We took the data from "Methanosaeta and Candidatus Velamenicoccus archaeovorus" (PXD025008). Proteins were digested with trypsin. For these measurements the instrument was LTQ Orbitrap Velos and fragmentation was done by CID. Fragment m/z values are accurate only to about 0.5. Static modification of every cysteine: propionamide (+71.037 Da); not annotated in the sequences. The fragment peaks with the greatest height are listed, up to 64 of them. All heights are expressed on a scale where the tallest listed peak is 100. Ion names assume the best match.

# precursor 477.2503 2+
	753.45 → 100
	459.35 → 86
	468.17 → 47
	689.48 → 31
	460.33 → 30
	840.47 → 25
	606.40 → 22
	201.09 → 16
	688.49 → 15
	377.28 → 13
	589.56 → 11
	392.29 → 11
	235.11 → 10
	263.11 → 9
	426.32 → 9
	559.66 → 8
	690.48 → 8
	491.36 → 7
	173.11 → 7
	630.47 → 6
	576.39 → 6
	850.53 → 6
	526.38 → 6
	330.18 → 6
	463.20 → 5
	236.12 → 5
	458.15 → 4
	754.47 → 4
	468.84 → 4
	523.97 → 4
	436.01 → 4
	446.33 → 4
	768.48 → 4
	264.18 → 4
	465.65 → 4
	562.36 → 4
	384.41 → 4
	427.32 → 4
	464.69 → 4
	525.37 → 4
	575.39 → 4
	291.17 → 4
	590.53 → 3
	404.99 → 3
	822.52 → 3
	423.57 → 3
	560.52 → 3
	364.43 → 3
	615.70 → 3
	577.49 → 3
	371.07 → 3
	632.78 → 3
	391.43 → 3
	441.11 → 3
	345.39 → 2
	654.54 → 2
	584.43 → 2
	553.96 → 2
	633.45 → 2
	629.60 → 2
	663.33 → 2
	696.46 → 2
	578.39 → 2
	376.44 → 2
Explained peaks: 291.17 y3; 392.29 y4; 491.36 y5; 606.40 y6; 753.45 y7; 377.28 y7^2+; 840.47 y8; 201.09 b2; 463.20 b4; 562.36 b5; 663.33 b6; 822.52 y8-H2O; 330.18 b3-H2O; 173.11 a2; 468.17 precursor-H2O^2+; 754.47 y7 13C
Ranked matches:
  LSFDVTSGK - 99%
Modifications: none; Molecular formula: C42H68N10O15; Precursor mass error: -0.5 ppm; Bond coverage: 6 of 8; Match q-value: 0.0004